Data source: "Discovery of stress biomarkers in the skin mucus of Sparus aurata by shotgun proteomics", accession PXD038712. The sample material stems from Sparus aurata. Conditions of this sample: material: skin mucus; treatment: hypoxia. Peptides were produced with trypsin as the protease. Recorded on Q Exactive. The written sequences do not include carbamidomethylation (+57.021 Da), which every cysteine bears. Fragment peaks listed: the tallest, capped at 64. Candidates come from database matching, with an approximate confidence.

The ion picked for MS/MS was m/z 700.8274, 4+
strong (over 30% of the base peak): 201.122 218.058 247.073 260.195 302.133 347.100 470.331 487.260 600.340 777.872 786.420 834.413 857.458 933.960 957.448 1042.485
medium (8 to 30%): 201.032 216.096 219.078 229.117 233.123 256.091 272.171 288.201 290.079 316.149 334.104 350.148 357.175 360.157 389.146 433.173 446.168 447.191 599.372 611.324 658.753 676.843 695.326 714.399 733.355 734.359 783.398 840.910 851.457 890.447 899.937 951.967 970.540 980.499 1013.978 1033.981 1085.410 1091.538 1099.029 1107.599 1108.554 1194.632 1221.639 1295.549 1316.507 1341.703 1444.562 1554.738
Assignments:
y2 +PR 272.171
y4 +NT 487.260
y5 +I 600.340
y6 +W 786.420
y7 +A 857.458
y8 +L 970.540
y9 +H 1107.599
y10 +S 1194.632
y11 +F 1341.703
y13++ +SH 783.398
y14++ +D 840.910
y15++ +V 890.447
y16++ +S 933.960
y17++ +C 1013.978
y18++ +G 1042.485
y18+++ 695.326
y19++ +I 1099.029
b3 +SAG 216.096
y18-NH3++ 1033.981
internal GCE 347.100
internal CEV 389.146
internal GCEV 446.168
Best candidate: SAGCEVIGCSVDSHFSHLAWINTPR - near certain
Monoisotopic mass: 2799.2857 Da; Matched intensity: 38%; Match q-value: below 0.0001; Protein: Peroxiredoxin-1 (prdx2, A0A671XQC7); Protein's organism: Sparus aurata; Neutral mass: 2799.280 Da; Order not shown by the fragments: S1-G3, C4-V6, S13-H14, N22-T23, P24-R25
Probable second peptide in the scan: SVDMLSDMLQEHDEPILK (3+, m/z 700.67): y2 260.195, b3 302.133, b4 433.173, y4 470.331, y5 599.372, y6 714.399, y7 851.457, y8 980.499, y9 1108.554, y10 1221.639, y13 1554.738